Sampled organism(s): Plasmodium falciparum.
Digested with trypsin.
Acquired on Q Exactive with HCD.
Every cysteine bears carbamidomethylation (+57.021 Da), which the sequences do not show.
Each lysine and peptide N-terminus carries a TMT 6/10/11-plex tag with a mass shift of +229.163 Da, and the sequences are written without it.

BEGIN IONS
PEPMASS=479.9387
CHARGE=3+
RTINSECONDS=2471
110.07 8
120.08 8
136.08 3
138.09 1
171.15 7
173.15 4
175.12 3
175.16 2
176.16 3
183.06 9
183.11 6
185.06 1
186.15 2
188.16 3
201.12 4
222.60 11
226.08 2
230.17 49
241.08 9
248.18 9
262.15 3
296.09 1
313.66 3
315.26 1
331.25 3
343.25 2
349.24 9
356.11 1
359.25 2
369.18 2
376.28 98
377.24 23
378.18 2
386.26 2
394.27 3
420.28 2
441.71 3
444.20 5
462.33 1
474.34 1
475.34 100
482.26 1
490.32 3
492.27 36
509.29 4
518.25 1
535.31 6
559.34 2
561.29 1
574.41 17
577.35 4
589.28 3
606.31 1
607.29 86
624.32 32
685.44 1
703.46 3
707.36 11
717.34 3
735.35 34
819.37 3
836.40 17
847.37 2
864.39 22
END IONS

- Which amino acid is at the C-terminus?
  K (lysine).

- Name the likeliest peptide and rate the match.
  FDDQEVVK - 0.99

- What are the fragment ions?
  y2 475.34 | y1 376.28 | b3 607.29 | tag ion 230.17 | b2 492.27 | b4 735.35 | b1 377.24 | b5 864.39 | a5 836.40 | y3 574.41 | a4 707.36 | a1 349.24 | imm(F) 120.08 | y4 703.46 | b3-H2O 589.28 | b4-H2O 717.34 | y1-NH3 359.25 | b5-NH3 847.37 | y4-H2O 685.44

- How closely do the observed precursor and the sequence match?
  Using the theoretical m/z of 479.9378, one obtains an error of +1.8 ppm.